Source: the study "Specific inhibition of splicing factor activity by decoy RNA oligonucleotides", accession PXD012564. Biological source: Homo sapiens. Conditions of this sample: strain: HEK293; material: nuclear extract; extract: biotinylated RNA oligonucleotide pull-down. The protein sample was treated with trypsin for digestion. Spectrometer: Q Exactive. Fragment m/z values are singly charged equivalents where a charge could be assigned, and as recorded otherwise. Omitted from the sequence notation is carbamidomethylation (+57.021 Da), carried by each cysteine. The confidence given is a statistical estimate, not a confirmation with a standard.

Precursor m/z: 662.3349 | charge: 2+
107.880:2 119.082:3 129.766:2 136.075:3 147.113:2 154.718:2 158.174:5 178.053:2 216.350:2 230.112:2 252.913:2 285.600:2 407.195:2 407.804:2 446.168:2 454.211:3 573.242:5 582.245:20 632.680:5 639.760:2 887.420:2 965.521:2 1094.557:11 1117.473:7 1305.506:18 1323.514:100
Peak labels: y1 (147.113), b2 (230.112), y3 (454.211), y8 (965.521), y9 (1094.557)
Possible peptides: {"TQEGDILLFCK": "90%"}
Mods: only the fixed ones | Monoisotopic mass: 1322.6540 Da | Precursor mass error: +0.9 ppm | Source protein: Phospholipid-transporting ATPase IG (ATP11C, Q8NB49) | Position in protein: 556-566 | Observed mass: 1322.655 Da | Order not shown by the fragments: T1-Q2, G4-L8, F9-C10